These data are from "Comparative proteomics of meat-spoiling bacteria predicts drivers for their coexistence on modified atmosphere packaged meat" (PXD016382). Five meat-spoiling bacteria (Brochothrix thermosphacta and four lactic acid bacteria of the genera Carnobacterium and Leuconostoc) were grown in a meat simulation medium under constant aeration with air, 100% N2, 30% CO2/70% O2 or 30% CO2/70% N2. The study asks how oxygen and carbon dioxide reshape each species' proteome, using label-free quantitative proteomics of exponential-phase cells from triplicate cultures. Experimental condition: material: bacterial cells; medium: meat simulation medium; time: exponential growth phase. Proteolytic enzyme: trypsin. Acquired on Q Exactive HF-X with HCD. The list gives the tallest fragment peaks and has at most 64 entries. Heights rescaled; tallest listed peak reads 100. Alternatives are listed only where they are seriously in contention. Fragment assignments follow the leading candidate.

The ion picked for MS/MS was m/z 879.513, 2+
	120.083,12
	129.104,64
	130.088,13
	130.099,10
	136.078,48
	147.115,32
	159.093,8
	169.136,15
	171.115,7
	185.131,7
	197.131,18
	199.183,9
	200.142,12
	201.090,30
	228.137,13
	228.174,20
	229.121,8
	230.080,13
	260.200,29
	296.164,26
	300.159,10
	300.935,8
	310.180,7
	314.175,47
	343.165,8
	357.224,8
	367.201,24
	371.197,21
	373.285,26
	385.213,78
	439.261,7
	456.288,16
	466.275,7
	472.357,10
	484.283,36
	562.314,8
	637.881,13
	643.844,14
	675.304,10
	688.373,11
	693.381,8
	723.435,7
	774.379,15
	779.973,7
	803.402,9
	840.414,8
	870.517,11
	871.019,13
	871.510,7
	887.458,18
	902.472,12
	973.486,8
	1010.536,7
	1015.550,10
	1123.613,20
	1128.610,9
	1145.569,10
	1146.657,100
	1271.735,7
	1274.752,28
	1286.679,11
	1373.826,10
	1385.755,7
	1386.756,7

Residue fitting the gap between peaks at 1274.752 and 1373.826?
Between the peaks lies a gap of 99.074, matching valine (V), for which the residue mass is 99.068.

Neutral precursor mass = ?
Neutral mass = 2 × (m/z − 1.00728) = 1757.011 Da.

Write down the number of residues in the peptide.
16 residues in total.

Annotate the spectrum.
129.104 -> y1-H2O, 130.088 -> y1-NH3, 136.078 -> immonium Y, 147.115 -> y1, 171.115 -> int AV, 185.131 -> int AL, 201.090 -> b2, 228.174 -> int VK, 229.121 -> int DL, 260.200 -> y2, 296.164 -> b3-H2O, 314.175 -> b3, 367.201 -> b4-H2O, 373.285 -> y3, 385.213 -> b4, 456.288 -> a5, 466.275 -> b5-H2O, 472.357 -> y4, 484.283 -> b5, 562.314 -> b11++, 637.881 -> y11++, 643.844 -> b12++, 675.304 -> int PADDLY, 693.381 -> b13++, 870.517 -> p-H2O++, 871.019 -> p-H2O++ iso1, 1010.536 -> b10, 1123.613 -> b11, 1146.657 -> y10, 1274.752 -> y11, 1286.679 -> b12, 1373.826 -> y12, 1385.755 -> b13, 1386.756 -> b13 iso1

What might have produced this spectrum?
1. EALAVKPADDLYVLIK [0.90]

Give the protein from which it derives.
Thymidine kinase (tdk, A0AB35G1E4, Leuconostoc gelidum), residues 58 to 73; number of other genes with the same peptide: 1.